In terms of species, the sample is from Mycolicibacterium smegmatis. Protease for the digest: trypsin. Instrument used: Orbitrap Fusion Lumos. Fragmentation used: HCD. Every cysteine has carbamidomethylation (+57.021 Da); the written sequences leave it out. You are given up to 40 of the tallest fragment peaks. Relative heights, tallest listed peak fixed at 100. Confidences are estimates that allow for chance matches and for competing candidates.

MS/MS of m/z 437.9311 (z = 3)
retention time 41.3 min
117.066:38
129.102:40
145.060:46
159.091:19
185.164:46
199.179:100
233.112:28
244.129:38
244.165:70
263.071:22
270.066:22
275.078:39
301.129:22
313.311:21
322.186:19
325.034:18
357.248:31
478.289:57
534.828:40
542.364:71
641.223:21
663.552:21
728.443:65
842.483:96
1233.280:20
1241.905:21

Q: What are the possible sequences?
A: SGVLLNWGKLPK - 0.99

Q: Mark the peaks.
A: 117.066 -> a2, 129.102 -> y1-H2O, 145.060 -> b2, 159.091 -> imm W, 244.129 -> b3, 244.165 -> y2, 301.129 -> NW internal, 357.248 -> y3, 478.289 -> y8++, 534.828 -> y9++, 542.364 -> y5, 728.443 -> y6, 842.483 -> y7

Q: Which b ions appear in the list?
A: b2 and b3.

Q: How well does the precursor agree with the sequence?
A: Calculation gives m/z 437.9310, hence an error of +0.3 ppm.